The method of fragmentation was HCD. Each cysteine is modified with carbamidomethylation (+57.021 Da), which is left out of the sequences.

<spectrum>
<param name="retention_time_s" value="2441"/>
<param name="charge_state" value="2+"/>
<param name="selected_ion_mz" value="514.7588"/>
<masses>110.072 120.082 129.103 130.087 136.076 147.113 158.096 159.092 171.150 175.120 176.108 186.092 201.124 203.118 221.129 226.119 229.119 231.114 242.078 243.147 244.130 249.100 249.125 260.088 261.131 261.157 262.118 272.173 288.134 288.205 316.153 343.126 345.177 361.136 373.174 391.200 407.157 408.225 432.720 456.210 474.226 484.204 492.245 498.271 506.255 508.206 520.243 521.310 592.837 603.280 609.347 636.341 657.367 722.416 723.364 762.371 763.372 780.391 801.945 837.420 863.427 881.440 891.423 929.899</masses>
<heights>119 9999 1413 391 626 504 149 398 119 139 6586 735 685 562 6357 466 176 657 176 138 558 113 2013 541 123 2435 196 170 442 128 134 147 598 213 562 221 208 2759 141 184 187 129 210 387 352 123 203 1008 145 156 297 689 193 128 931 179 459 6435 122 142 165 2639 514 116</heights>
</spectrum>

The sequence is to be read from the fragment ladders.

The precursor, m/z 514.7588 with charge state 2+, has neutral mass 1027.503 Da.

From a start of water plus a proton (19.018), the y ions read from the C-terminal end:
y1 147.113: +128.095 = K
y2 261.157: +114.044 = N
y3 408.225: +147.068 = F
y4 521.310: +113.085 = L/I
y5 636.341: +115.031 = D
y6 723.364: +87.023 = S
y7 780.391: +57.027 = G
y8 881.440: +101.049 = T
MH+ minus the last y ion: 147.07 = F

b series from the N-terminal end, starting value H+ (1.007):
b2 249.125: +248.118 = perhaps F + T (order unknown)
b 508.206: +259.081 = perhaps C(+57.02) + V, or M + Q (order unknown)

We match the spectrum to FTGSDIFNK, calculated mass 1027.497 Da. Telling L from I takes more than these masses.

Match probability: 99%
Fragment ions: y1 147.113, y2 261.157, y3 408.225, y4 521.310, y5 636.341, y6 723.364, y7 780.391, y8 881.440, b2 249.125, b5 508.206, y1-H2O 129.103, y1-NH3 130.087, y2-H2O 243.147, y2-NH3 244.130, y3-NH3 391.200, y7-NH3 763.372, y8-H2O 863.427, b2-H2O 231.114, b3-H2O 288.134, b6-H2O 603.280, a2 221.129, internal-DI-CO 201.124, internal-DI 229.119, internal-GSD-H2O 242.078, internal-GSD 260.088, internal-FN 262.118, internal-SDI 316.153, internal-TGSD 361.136, internal-GSDI 373.174, Imm-F 120.082